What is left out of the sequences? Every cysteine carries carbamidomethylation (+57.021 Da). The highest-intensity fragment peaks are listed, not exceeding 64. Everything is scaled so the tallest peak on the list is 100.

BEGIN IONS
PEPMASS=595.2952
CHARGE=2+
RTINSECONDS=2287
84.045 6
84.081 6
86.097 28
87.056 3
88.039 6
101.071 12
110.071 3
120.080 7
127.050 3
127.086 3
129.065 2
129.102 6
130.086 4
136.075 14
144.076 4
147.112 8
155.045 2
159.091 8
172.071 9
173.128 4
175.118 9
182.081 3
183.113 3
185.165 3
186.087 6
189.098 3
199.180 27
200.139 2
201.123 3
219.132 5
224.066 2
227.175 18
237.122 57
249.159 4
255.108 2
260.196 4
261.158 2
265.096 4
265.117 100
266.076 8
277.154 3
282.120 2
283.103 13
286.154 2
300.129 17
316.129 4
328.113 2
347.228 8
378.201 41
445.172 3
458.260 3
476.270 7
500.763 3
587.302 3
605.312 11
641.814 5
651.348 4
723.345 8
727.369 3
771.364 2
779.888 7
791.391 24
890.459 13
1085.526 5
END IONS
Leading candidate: NGQVWEESLK (99%)
Molecular formula: C52H80N14O18; Error: -1.4 ppm; Matched intensity: 34%; Cleavages seen: 8 of 9; Neutral mass: 1188.576 Da; Order not shown by the fragments: N1-G2
Ions assigned: {"imm. L/I": 86.097, "y6": 791.391, "b3": 300.129, "y7": 890.459, "b3-NH3": 283.103, "imm. Q": 101.071, "y5": 605.312, "b2": 172.071, "y1": 147.112, "imm. W": 159.091, "y3": 347.228, "y4": 476.270, "y1-H2O": 129.102, "imm. E-H2O": 84.045, "imm. K-NH3": 84.081, "y1-NH3": 130.086, "y2": 260.196, "a2": 144.076, "y4-H2O": 458.260, "a1": 87.056, "y5-H2O": 587.302, "int WEE": 445.172, "b3-H2O": 282.120, "b2-NH3": 155.045}

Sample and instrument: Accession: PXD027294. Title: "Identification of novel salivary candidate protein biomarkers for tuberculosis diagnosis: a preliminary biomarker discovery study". Taxon: Homo sapiens. Sample details: material: saliva. The protease here was trypsin. Acquired on Q Exactive with HCD.